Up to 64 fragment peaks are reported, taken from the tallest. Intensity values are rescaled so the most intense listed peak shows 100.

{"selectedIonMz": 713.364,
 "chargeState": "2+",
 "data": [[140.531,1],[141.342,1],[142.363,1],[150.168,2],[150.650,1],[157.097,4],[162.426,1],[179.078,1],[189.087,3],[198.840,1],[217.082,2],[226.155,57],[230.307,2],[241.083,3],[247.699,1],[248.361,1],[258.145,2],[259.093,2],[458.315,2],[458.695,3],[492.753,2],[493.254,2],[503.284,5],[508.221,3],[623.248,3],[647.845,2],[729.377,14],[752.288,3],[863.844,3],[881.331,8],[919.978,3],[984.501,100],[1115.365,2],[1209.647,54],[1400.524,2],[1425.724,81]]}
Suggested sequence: SEPKPGTPEDLQK
Est. probability: 90%
Not ruled out: none
Chemical formula: C61H100N16O23 | Calculated monoisotopic mass: 1424.7147 Da | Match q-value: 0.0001 | Protein match: Protein CMSS1 (Cmss1, Q9CZT6) | Protein positions: 82-94 | Taxon: Mus musculus | Residues the ladder does not order: S1-E2, P3-K4, P5-T7, P8-E9, D10-K13
Fragment annotation:
m/z 189.087: a(2)
m/z 217.082: b(2)
m/z 226.155: int PK
m/z 258.145: y(2)-NH3
m/z 492.753: y(9)²⁺
m/z 493.254: y(9)²⁺ M+1
m/z 503.284: y(4)
m/z 729.377: y(6)
m/z 984.501: y(9)
m/z 1209.647: y(11)
m/z 1425.724: precursor

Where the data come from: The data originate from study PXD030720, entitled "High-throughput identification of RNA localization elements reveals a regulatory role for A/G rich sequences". Sample origin: Mus musculus. Conditions of this sample: material: RNA pull-down eluate from differentiated neuronal cell lysate; extract: desthiobiotinylated RNA affinity purification. Digest: trypsin. Acquisition instrument: Q Exactive HF. Where isotope peaks gave a fragment's charge, it was converted to its singly charged m/z.